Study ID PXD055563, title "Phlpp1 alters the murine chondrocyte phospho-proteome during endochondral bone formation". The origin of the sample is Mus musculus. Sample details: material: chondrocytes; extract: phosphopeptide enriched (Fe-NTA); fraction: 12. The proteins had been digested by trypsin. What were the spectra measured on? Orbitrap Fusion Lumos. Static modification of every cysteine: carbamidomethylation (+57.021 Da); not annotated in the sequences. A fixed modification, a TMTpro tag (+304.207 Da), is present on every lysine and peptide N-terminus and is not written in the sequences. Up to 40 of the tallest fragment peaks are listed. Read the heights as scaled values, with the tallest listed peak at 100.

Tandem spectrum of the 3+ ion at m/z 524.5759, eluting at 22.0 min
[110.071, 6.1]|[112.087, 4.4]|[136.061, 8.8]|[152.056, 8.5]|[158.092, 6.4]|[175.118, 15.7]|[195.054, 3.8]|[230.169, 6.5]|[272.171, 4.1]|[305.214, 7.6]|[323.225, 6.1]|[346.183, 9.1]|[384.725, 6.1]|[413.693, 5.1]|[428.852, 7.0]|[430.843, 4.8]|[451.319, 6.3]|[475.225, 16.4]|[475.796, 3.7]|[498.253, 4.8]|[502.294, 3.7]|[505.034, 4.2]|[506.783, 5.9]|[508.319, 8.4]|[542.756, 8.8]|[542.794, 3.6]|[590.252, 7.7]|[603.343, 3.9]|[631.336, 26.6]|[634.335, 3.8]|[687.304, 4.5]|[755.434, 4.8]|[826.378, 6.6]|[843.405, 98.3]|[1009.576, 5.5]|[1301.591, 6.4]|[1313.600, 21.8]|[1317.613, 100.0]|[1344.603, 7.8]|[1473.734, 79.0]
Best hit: AGS[+79.9663]EPRDEGGGR
Chance of being right: 99%
Mods: phosphorylation on S3 | Error: -0.2 ppm | Matched intensity: 36% | Bonds covered: 5 of 11 | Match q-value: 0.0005 | From protein: CXXC-type zinc finger protein 1 (Cxxc1, Q9CWW7) | Protein's organism: Mus musculus
Assigned peaks:
112.09	imm(R-NH3)
158.09	y1-NH3
175.12	y1
305.21	intact tag
346.18	y4
413.69	y8-NH3^2+
475.23	y5
502.29	b3-H3PO4
590.25	y6
631.34	b4-H3PO4
843.41	y8